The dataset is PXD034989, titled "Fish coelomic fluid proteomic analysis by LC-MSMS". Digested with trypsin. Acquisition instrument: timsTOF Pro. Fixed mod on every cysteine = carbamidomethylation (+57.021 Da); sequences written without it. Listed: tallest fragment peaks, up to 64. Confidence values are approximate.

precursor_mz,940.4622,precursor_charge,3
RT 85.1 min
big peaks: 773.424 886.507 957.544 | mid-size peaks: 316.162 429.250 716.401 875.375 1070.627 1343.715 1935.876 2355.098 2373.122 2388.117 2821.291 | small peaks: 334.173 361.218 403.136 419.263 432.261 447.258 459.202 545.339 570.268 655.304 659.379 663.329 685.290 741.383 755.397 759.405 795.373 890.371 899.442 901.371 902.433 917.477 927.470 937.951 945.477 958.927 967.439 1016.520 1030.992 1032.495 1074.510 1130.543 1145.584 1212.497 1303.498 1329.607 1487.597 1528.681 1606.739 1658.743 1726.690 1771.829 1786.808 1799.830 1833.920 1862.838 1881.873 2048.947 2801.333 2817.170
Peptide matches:
#1 FVSIPQSWADSEQNCLALGGNLASVR - 0.99
Modified residues: only the fixed ones | Elemental formula: C122H191N35O40S | Monoisotopic mass: 2818.3708 Da | Precursor error: -2.1 ppm | Explained intensity: 71% | Cleavages seen: 15 of 25 | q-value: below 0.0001
Fragment matches:
316.16: b3-H2O
334.17: b3
361.22: y3
403.14: internal QNC
419.26: a4
429.25: b4-H2O
432.26: y4
447.26: b4
459.20: internal NCLA
545.34: y5
570.27: internal PQSWA
659.38: y6
685.29: internal PQSWAD
716.40: y7
741.38: b7-H2O
759.41: b7
773.42: y8
886.51: y9
902.43: y17++
927.47: b8-H2O
937.95: y18++
945.48: b8
957.54: y10
1016.52: b9
1030.99: y19++
1070.63: y11
1074.51: y20++
1329.61: b12-H2O
1786.81: y17-NH3
1862.84: b16
2355.10: y22-H2O
2373.12: y22
2388.12: b22